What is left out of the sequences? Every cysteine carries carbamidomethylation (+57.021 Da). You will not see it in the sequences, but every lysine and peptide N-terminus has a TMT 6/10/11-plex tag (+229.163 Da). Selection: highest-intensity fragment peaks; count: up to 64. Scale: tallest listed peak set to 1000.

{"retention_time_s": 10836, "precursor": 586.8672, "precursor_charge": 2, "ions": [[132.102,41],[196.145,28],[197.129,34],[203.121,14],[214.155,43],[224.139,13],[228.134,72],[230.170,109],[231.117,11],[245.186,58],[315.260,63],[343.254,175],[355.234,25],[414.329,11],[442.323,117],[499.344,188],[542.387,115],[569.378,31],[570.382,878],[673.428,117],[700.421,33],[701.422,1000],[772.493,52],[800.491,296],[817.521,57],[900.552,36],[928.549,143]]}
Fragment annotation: 132.102 [y1]; 245.186 [y2]; 343.254 [b1]; 442.323 [b2]; 499.344 [b3]; 570.382 [b4]; 701.422 [b5]; 800.491 [b6]; 928.549 [b7]; 355.234 [y3-H2O]; 315.260 [a1]; 414.329 [a2]; 542.387 [a4]; 673.428 [a5]; 772.493 [a6]; 900.552 [a7]; 203.121 [MV-CO internal]; 228.134 [VQ internal]; 231.117 [MV internal]; 230.170 [intact tag]
Candidates, best first:
1. IVGAMVQII | very strong
Modifications: only the fixed ones
Molecular formula: C51[13C]4H98N11[15N]O13S
Intensity explained: 94%
Cleavages seen: 8 of 8
Source protein: Myeloperoxidase (MPO, P05164)
Measured neutral mass: 1171.720 Da
Stretches of unproven order: none

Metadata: This one is from Homo sapiens. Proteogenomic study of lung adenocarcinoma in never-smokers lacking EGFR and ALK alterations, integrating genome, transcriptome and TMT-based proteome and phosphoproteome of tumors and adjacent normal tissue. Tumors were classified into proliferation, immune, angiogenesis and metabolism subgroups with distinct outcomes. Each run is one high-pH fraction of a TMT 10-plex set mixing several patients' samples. Experimental condition: material: lung tissue; clinical group: never-smoker lung adenocarcinoma without EGFR or ALK alteration; extract: tryptic peptides, high-pH reversed-phase fraction, global proteome; fraction: 24. Digestion enzyme: trypsin. Instrument = Q Exactive; fragmentation = HCD.